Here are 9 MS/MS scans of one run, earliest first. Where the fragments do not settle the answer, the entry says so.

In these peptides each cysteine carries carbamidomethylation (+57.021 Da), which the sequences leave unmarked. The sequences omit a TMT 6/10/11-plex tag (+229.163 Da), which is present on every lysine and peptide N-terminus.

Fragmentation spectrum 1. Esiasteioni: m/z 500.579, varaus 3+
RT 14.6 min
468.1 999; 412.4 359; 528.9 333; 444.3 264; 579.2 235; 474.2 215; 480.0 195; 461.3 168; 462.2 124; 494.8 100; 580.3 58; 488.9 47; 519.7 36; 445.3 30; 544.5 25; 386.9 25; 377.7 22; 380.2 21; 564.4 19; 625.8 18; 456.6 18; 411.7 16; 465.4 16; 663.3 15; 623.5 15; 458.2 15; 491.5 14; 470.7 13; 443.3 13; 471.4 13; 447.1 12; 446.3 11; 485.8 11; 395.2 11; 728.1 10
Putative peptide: unknown

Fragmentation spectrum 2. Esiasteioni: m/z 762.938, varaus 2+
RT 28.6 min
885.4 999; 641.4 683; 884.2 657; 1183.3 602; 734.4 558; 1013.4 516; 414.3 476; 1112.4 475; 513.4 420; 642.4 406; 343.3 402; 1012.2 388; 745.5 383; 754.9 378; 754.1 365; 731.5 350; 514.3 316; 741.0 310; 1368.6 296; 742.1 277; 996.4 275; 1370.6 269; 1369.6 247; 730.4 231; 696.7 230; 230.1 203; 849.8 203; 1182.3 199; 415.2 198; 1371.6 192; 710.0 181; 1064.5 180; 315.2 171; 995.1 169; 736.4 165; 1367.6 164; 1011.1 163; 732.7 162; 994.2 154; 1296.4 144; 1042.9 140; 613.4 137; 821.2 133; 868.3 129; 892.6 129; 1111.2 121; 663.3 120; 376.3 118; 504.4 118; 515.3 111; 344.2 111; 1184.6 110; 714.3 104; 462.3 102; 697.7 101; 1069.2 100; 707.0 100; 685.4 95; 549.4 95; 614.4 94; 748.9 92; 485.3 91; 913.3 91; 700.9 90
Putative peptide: no confident match

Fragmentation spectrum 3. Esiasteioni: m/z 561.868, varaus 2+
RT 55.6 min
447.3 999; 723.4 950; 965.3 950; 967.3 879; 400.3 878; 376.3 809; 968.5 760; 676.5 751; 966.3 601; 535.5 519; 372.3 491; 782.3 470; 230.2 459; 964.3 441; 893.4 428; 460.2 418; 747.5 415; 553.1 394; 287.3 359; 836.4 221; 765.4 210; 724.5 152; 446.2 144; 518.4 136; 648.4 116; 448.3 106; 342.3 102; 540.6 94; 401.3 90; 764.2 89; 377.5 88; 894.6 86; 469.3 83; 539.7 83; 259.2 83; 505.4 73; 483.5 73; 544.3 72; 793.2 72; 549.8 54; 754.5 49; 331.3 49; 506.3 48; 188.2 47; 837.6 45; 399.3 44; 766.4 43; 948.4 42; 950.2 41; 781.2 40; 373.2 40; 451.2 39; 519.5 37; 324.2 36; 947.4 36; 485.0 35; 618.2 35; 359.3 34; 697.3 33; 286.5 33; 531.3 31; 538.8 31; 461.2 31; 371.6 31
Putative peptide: not identified

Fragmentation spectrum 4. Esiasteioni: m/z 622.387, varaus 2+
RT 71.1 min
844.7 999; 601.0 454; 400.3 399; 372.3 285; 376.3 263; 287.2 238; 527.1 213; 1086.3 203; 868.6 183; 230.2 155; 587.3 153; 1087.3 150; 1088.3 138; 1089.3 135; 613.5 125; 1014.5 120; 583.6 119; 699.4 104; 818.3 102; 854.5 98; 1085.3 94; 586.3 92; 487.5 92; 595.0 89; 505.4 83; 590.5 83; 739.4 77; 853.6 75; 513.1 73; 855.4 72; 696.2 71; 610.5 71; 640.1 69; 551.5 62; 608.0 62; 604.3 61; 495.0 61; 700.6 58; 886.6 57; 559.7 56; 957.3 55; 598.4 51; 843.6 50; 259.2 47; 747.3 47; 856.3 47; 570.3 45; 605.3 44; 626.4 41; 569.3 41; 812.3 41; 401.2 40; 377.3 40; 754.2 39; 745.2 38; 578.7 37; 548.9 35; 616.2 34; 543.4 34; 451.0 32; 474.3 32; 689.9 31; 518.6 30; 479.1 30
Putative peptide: GLPELEK (more likely than not)
Matched peaks:
y5+: 844.7
b2+: 400.3
a2+: 372.3
y1+: 376.3
b1+: 287.2
b6+: 868.6
precursor-H2O++: 613.5
y2-H2O+: 487.5
y2+: 505.4
b5+: 739.4
a4+: 598.4
a1+: 259.2
b4+: 626.4
b2+ isotope: 401.2
y1+ isotope: 377.3

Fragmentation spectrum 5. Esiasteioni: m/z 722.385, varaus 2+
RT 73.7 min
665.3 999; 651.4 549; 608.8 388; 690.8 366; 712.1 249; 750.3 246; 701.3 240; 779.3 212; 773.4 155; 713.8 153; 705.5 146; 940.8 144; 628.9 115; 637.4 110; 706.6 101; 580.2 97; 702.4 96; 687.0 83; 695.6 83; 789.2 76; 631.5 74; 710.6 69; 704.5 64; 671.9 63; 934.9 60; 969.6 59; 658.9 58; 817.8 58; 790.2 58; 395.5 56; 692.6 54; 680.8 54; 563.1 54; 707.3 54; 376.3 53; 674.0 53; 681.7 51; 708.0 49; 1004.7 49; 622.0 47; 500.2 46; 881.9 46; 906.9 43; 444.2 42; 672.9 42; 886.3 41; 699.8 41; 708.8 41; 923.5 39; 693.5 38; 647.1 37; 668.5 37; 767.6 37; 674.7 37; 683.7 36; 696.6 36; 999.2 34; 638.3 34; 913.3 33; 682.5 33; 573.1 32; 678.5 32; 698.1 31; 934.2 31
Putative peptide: no confident match

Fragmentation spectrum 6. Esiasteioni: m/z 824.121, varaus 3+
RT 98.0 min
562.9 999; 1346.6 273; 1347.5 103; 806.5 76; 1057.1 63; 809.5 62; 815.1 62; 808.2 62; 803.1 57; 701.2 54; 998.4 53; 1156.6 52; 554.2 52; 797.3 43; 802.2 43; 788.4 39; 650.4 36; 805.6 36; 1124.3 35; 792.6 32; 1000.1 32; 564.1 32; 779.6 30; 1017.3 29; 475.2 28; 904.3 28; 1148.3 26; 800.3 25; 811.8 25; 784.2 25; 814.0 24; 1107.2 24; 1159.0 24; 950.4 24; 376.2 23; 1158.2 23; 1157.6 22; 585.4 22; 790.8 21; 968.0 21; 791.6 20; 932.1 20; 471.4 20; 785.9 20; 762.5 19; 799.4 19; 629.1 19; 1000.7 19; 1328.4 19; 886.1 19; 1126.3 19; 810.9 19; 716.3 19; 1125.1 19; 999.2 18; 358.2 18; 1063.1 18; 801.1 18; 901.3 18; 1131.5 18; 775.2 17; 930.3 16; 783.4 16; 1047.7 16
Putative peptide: QLGTSTSILTDPGRIPEQATR (almost certain)
Matched peaks:
y10++: 562.9
b11+: 1346.6
b11+ isotope: 1347.5
y20++: 1057.1
y6+: 701.2
b17++: 998.4
y7-NH3+: 797.3
y4+: 475.2
b7+: 904.3
b6-NH3+: 800.3
b2+: 471.4

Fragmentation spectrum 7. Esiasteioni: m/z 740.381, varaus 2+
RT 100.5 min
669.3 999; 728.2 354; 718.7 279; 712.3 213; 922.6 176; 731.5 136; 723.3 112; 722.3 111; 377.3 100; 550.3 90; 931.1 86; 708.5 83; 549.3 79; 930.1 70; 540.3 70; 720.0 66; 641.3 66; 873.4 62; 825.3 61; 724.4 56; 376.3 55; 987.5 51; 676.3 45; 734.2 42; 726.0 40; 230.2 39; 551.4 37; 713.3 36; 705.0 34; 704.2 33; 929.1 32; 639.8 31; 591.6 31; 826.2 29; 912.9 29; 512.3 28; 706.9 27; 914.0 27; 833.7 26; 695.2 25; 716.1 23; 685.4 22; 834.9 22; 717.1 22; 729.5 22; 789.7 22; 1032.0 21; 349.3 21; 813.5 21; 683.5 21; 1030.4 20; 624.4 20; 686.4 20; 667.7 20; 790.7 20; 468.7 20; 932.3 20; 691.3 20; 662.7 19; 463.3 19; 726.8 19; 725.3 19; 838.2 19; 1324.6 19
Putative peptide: unknown

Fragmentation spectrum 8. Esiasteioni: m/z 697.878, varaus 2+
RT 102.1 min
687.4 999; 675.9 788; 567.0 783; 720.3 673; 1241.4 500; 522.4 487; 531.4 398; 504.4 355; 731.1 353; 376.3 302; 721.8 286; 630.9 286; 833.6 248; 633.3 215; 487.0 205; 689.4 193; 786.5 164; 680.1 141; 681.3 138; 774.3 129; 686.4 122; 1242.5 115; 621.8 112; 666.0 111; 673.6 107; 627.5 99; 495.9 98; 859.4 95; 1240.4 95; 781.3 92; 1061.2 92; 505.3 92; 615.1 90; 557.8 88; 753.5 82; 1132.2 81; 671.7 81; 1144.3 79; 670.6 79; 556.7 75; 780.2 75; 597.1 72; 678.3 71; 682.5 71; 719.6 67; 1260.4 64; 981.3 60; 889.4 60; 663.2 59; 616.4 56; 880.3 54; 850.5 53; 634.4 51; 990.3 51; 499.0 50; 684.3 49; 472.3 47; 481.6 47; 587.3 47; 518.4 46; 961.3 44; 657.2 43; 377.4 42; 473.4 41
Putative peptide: unidentified

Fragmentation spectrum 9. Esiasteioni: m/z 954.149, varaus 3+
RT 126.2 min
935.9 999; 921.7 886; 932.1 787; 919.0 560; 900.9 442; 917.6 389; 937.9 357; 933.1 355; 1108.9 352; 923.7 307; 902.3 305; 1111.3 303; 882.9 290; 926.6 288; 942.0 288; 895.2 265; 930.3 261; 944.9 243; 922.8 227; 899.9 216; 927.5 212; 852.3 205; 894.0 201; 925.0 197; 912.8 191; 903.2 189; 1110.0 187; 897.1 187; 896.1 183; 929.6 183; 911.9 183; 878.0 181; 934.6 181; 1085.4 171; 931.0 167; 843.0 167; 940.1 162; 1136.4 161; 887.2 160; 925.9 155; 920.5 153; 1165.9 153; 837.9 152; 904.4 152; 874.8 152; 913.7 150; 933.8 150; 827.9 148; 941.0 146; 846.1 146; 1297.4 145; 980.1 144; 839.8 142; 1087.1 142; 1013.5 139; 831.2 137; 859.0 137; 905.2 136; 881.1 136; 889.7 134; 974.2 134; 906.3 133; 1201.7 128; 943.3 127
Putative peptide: unknown

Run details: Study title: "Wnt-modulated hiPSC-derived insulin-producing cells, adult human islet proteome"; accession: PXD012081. The material is from Homo sapiens. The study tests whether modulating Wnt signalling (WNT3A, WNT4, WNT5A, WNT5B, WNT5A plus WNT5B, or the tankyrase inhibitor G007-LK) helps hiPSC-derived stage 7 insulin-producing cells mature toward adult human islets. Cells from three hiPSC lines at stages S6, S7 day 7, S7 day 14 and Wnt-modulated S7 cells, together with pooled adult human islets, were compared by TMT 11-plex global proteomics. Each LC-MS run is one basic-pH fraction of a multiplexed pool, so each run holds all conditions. Recorded for this sample: run type: fraction series; material: hiPSC-derived pancreatic endocrine cells and adult pancreatic islets (mixed in TMT pool); extract: basic pH reversed-phase peptide fraction. Proteins were proteolysed with trypsin. Instrument: Orbitrap Fusion (fragmentation by CID). Low-resolution MS/MS; allow 0.5 m/z on fragment masses.